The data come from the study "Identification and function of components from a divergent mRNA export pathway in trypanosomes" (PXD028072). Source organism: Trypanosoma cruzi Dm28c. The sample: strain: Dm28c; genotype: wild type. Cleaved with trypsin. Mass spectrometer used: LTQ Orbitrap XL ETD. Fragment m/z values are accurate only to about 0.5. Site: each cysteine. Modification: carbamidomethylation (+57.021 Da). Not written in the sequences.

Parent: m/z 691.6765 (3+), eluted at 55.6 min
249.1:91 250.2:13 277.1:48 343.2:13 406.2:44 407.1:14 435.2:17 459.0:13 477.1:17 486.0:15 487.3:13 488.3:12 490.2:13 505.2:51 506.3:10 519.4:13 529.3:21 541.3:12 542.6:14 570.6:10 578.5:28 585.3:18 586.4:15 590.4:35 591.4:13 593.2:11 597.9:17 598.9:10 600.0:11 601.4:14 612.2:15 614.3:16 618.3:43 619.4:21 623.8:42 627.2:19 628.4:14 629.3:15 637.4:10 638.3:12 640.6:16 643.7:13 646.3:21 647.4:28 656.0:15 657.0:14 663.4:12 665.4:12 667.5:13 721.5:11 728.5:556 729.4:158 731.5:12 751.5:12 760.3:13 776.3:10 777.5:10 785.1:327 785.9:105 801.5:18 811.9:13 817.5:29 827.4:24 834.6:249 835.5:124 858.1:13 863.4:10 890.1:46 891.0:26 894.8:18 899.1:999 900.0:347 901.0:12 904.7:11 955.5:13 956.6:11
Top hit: YIEVLPSTMYDRDAIMR
Certainty: 0.99
Modified residues: none | Monoisotopic mass: 2072.0071 Da | Mass error: +0.3 ppm | Intensity explained: 60% | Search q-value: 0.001 | Protein's organism: Trypanosoma cruzi | Precursor neutral mass: 2072.008 Da | Order taken from the database: Y1-I2, P6-R17
Peak labels:
y12^2	728.5
y13^2	785.1
y14^2	834.6
y15^2	899.1
b2	277.1
b3	406.2
b4	505.2
b5	618.3
y15-18^2	890.1
a2	249.1
b3 13C	407.1
b4 13C	506.3
b5 13C	619.4